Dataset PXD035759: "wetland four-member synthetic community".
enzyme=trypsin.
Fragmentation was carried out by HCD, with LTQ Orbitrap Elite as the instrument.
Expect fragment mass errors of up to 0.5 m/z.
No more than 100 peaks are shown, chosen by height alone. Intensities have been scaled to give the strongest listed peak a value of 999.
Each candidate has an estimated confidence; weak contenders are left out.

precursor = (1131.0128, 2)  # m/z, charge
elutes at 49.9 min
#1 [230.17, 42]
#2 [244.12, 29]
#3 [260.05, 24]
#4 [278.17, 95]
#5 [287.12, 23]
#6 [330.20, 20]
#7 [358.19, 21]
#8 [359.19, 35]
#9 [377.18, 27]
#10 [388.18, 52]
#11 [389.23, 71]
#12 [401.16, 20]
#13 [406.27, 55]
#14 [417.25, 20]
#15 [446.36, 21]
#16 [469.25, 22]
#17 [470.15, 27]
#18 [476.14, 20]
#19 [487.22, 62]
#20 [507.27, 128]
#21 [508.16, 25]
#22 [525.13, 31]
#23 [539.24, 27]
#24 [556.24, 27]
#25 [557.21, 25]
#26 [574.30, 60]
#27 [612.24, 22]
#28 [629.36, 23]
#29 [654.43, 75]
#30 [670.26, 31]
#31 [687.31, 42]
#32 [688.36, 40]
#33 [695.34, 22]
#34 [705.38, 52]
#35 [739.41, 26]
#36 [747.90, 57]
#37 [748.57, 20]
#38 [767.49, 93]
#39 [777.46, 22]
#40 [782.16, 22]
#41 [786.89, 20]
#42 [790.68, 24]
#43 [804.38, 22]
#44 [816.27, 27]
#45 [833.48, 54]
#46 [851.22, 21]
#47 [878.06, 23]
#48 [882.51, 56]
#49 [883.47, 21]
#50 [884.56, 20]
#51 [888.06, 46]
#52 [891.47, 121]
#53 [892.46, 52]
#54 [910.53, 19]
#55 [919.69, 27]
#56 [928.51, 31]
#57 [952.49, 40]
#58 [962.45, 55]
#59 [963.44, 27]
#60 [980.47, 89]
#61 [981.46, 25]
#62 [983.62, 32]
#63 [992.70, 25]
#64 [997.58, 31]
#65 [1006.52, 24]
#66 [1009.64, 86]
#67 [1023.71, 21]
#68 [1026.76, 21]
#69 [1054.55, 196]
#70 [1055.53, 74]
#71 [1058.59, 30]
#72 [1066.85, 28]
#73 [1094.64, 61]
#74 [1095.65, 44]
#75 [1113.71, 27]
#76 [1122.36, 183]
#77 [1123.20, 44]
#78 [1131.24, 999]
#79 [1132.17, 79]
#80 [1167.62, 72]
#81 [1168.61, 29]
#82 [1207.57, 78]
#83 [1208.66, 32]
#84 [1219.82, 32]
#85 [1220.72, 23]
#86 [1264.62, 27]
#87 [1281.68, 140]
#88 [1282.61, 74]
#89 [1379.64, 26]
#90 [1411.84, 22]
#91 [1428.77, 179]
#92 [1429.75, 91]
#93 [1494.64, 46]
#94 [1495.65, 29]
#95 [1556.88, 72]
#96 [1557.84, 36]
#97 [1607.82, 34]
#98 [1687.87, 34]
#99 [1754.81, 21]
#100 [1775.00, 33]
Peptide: AGDNESMKFNIGDDLFTQMK
Posterior probability: 99%
Elemental formula: C96H149N25O34S2
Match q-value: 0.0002
From protein: Glucanase (Ccel_0732, B8I7V4)
Residues: 297-316
Species: Ruminiclostridium cellulolyticum
Precursor neutral mass: 2260.011 Da
Peak assignments:
244.12: b3
278.17: y2
330.20: a4
358.19: b4
388.18: y3-H2O
389.23: y3-NH3
406.27: y3
469.25: b5-H2O
470.15: b5-NH3
487.22: b5
507.27: y4
508.16: y4 iso1
556.24: b6-H2O
574.30: b6
654.43: y5
687.31: b7-H2O
705.38: b7
767.49: y6
833.48: b8
878.06: b16²⁺
882.51: y7
883.47: y7 iso1
888.06: y15²⁺
962.45: b9-H2O
980.47: b9
981.46: b9 iso1
992.70: b18²⁺
997.58: y8
1009.64: y17²⁺
1054.55: y9
1055.53: y9 iso1
1094.64: b10
1122.36: precursor-H2O²⁺
1167.62: y10
1168.61: y10 iso1
1207.57: b11
1208.66: b11 iso1
1264.62: b12
1281.68: y11
1282.61: y11 iso1
1379.64: b13
1428.77: y12
1429.75: y12 iso1
1494.64: b14
1495.65: b14 iso1
1556.88: y13
1557.84: y13 iso1
1607.82: b15
1687.87: y14
1754.81: b16
1775.00: y15